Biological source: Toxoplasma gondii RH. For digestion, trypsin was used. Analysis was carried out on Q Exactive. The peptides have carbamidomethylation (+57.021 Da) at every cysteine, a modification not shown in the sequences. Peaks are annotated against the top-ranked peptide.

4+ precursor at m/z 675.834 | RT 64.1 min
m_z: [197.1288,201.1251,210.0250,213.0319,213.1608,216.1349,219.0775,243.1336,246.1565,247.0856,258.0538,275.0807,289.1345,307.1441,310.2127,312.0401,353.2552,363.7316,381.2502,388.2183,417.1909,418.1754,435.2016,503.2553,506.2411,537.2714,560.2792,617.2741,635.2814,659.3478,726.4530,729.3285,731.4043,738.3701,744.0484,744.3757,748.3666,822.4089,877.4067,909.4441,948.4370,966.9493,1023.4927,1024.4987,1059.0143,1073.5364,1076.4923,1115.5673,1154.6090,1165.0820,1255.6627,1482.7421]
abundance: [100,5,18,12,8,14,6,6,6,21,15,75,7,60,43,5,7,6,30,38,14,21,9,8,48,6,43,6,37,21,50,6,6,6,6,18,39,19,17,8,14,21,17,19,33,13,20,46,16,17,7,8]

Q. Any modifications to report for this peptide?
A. Negative.

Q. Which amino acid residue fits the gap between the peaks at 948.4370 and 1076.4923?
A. Peak-to-peak difference 128.0553; matches glutamine (Q), residue mass 128.0586.

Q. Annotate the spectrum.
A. {"307.1441": "y2", "435.2016": "y3", "506.2411": "y4", "635.2814": "y5", "748.3666": "y6", "877.4067": "y7", "948.4370": "y8", "1076.4923": "y9", "909.4441": "y15^2", "966.9493": "y16^2", "1023.4927": "y17^2", "1059.0143": "y18^2", "1115.5673": "y19^2", "744.0484": "y19^3", "1165.0820": "y20^2", "275.0807": "b2", "289.1345": "y2-H2O", "417.1909": "y3-H2O", "418.1754": "y3-NH3", "617.2741": "y5-H2O", "258.0538": "b2-NH3", "1024.4987": "b18-H2O^2", "247.0856": "a2", "197.1288": "internal PV", "213.1608": "internal VL", "243.1336": "internal EL", "310.2127": "internal PVL", "381.2502": "internal PVLA"}

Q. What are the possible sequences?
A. NCPVLAIDNVRKEDQAELEAQCK (confidence 0.99)

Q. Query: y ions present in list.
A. y2, y3, y4, y5, y6, y7, y8, y9, y15, y16, y17, y18, y19 and y20.

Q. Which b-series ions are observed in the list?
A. b2.

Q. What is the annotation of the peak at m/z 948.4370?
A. That's y8 at m/z 948.4370, in other words the last 8 residues (AELEAQCK), charge 1+.